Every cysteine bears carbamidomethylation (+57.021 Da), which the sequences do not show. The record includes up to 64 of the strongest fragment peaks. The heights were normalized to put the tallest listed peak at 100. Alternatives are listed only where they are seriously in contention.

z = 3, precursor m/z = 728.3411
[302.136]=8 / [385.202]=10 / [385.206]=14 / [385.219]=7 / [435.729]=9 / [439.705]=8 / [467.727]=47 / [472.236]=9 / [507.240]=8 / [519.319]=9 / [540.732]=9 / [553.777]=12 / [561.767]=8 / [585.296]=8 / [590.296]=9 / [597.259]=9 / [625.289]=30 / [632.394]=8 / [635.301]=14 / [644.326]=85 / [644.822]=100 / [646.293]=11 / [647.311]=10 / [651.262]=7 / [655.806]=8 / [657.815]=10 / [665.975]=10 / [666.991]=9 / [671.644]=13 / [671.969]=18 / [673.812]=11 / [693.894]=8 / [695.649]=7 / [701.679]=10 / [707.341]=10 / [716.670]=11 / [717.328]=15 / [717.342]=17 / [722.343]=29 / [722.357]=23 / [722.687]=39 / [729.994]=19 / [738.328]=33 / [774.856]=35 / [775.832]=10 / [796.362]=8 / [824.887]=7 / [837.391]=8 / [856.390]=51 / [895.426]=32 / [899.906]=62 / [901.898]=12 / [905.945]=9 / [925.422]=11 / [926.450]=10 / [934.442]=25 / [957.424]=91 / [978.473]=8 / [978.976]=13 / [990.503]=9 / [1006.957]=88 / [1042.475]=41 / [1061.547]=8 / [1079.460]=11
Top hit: VAVDSYDDRIDPVGACVGM[Oxidation]K (99%)
Modifications: oxidation on M19; Explained intensity: 49%; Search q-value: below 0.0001; Order not fixed by the main ion series: D8-D11, G14-K20
Ion assignments:
ion	m/z
y7	738.328
y8	837.391
y9	934.442
y9++	467.727
y13++	717.342
y14++	774.856
y15++	856.390
y16++	899.906
y17++	957.424
y18++	1006.957
y19++	1042.475
b4	385.206
b5	472.236
b6	635.301
b11++	625.289
b12++	673.812
y9-CH4SO++	435.729
y17-CH4SO++	925.422
parent-H2O+++	722.343
int(VDS)	302.136
int(DRI)	385.219

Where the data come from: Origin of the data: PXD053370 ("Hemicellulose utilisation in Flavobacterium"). The sample was sourced from Flavobacterium sp. F52. The sample: material: whole cells; medium: minimal A medium with glucose. Enzyme: trypsin. Spectra were acquired on Orbitrap Fusion.